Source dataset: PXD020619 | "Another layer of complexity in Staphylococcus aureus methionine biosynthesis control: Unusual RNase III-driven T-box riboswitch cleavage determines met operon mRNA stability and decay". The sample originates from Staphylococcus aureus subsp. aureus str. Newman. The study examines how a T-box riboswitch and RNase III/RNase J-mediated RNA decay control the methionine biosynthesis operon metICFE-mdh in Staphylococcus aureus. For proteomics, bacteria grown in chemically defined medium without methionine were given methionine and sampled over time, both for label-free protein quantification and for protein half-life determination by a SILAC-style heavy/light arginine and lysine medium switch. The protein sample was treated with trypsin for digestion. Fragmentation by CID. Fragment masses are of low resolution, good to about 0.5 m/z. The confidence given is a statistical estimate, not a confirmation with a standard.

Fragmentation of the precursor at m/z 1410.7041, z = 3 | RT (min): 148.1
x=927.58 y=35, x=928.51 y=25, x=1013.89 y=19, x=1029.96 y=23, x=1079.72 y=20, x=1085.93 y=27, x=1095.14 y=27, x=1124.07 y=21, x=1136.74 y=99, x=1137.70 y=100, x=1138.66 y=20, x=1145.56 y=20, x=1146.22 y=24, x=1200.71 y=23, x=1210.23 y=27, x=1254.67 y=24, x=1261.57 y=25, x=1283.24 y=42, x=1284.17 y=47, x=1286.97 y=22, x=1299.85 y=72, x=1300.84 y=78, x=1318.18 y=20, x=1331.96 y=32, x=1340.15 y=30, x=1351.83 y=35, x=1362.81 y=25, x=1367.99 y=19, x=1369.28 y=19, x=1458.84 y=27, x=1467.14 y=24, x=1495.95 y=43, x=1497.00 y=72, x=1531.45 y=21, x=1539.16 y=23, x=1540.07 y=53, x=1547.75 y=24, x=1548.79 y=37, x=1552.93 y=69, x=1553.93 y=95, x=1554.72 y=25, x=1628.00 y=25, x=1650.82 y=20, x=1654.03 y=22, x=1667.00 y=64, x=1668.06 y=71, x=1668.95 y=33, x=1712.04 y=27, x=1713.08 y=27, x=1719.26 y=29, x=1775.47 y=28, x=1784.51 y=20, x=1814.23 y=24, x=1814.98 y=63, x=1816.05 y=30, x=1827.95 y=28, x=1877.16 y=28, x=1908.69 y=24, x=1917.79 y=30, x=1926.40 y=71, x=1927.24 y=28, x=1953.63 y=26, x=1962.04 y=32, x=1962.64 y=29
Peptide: ASQGSVFHLPVMTQDLDTFITQFNGPVYGTALENAVAYK
How sure: 0.90
Modified residues: none
Error: +3.0 ppm
Intensity explained: 30%
From protein: SpoU rRNA Methylase family protein (NWMN_1048, A0A0H3KFV4)
Measured neutral mass: 4229.090 Da
Marked peaks: b9 927.58 | b9 M+1 928.51 | y10 1079.72 | y11 1136.74 | b21 2+ 1145.56 | b12 1254.67 | y12 1299.85 | b24 2+ 1340.15 | y14 1495.95 | b28 2+ 1547.75 | y15 1552.93 | y16 1667.00 | y16 M+1 1668.06 | b16 1712.04 | b16 M+1 1713.08 | b32 2+ 1719.26